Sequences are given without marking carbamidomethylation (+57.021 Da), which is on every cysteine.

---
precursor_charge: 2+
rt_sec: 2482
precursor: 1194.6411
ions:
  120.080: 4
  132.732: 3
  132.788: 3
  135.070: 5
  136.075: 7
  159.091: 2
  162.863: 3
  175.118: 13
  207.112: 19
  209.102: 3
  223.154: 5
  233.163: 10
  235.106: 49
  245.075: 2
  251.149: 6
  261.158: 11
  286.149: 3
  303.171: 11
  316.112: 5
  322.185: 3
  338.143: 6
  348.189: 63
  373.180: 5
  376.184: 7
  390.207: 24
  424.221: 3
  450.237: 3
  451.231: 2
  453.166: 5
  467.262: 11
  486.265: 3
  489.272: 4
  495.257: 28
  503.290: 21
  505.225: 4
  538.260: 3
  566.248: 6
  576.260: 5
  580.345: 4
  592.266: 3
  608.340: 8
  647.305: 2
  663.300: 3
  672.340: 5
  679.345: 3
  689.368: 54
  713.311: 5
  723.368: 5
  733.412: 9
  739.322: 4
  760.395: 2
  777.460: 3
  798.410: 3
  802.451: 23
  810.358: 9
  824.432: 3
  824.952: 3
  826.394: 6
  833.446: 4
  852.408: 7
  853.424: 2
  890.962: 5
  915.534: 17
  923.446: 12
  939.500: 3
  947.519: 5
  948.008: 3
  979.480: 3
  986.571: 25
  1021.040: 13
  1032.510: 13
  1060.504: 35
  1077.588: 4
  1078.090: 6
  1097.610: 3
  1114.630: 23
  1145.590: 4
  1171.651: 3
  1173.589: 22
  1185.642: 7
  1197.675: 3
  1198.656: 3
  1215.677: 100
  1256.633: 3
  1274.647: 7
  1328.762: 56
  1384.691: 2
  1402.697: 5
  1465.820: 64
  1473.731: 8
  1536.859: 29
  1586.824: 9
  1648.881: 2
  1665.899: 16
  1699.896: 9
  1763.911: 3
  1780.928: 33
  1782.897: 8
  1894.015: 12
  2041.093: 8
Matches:
1) AYIFIDEAHITQALIWLSQR	99%
Modifications: none | Molecular formula: C112H170N28O30 | Explained intensity: 88% | Bonds covered: 17 of 19 | Species: Homo sapiens
Peak identities: 120.08 is immonium F, 136.08 is immonium Y, 159.09 is immonium W, 175.12 is y1, 207.11 is a2, 209.10 is AH internal, 223.15 is HI-CO internal, 233.16 is IF-CO internal, 235.11 is b2, 245.08 is DE internal, 251.15 is HI internal, 261.16 is IF internal, 286.15 is y2-NH3, 316.11 is DEA internal, 322.19 is AHI internal, 338.14 is EAH internal, 348.19 is b3, 373.18 is y3-NH3, 376.18 is FID internal, 390.21 is y3, 424.22 is YIF internal, 451.23 is EAHI internal, 467.26 is a4, 486.27 is y4-NH3, 489.27 is IFID internal, 495.26 is b4, 503.29 is y4, 505.23 is FIDE internal, 580.35 is a5, 608.34 is b5, 672.34 is y5-NH3, 689.37 is y5, 723.37 is b6, 733.41 is y12++, 802.45 is y6, 833.45 is y14++, 852.41 is b7, 890.96 is y15++, 915.53 is y7, 923.45 is b8, 986.57 is y8, 1021.04 is y17++, 1032.51 is a9, 1060.50 is b9, 1077.59 is y18++, 1078.09 is y18++ isotope, 1097.61 is y9-NH3, 1114.63 is y9, 1145.59 is a10, 1173.59 is b10, 1197.68 is y10-H2O, 1198.66 is y10-NH3, 1215.68 is y10, 1256.63 is b11-H2O, 1274.65 is b11, 1328.76 is y11, 1384.69 is b12-H2O, 1402.70 is b12, 1465.82 is y12, 1473.73 is b13, 1536.86 is y13, 1586.82 is b14, 1648.88 is y14-NH3, 1665.90 is y14, 1699.90 is b15, 1763.91 is y15-NH3, 1780.93 is y15, 1894.02 is y16, 2041.09 is y17

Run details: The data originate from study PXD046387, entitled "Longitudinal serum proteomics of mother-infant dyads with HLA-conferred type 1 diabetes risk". Sampled organism(s): Homo sapiens. Recorded for this sample: material: cord blood serum; clinical group: HLA-conferred type 1 diabetes risk; time: birth. Digested with trypsin. Spectra were recorded on Q Exactive HF using HCD fragmentation.